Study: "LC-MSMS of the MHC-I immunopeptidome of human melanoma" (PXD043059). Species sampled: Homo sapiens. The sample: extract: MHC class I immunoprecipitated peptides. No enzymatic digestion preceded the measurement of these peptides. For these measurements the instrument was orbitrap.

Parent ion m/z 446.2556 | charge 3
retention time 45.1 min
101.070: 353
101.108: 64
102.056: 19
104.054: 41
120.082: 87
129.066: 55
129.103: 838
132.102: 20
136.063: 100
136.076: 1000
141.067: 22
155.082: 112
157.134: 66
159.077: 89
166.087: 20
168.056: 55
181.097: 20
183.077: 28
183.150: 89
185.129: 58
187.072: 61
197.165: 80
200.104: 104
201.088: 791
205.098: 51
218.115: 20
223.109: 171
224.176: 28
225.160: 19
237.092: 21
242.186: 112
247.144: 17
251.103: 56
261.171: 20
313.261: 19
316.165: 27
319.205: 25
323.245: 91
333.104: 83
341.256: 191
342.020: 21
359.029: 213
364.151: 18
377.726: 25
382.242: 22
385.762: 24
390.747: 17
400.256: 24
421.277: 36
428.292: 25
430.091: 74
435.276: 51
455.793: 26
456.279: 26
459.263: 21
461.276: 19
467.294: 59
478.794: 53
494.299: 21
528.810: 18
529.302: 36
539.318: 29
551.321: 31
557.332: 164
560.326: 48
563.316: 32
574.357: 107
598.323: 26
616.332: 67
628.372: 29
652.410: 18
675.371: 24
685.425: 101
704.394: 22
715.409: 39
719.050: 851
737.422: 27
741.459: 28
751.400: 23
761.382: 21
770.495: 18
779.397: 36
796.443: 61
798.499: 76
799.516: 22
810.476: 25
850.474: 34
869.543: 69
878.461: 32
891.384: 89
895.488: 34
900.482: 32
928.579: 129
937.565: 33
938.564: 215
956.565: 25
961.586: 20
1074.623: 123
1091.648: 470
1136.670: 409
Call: KLVSEKLASYQA
Certainty: firm, 99%
Competing matches: none
Modified residues: none
Error: +3.9 ppm
Share of listed intensity explained: 41%
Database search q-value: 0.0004
Source protein: Myc proto-oncogene protein (MYC, P01106)
Protein's organism: Homo sapiens
Precursor neutral mass: 1335.745 Da
Ions assigned:
218.115 → y2
242.186 → b2
341.256 → b3
428.292 → b4
557.332 → b5
685.425 → b6
798.499 → b7
869.543 → b8
435.276 → b8++
956.565 → b9
478.794 → b9++
560.326 → b10++
200.104 → y2-H2O
201.088 → y2-NH3
364.151 → y3-NH3
224.176 → b2-H2O
225.160 → b2-NH3
323.245 → b3-H2O
539.318 → b5-H2O
390.747 → b7-H2O++
938.564 → b9-H2O
551.321 → b10-H2O++
101.108 → a1
313.261 → a3
928.579 → a9
400.256 → int. KLAS
101.070 → immonium Q
102.056 → immonium E
136.076 → immonium Y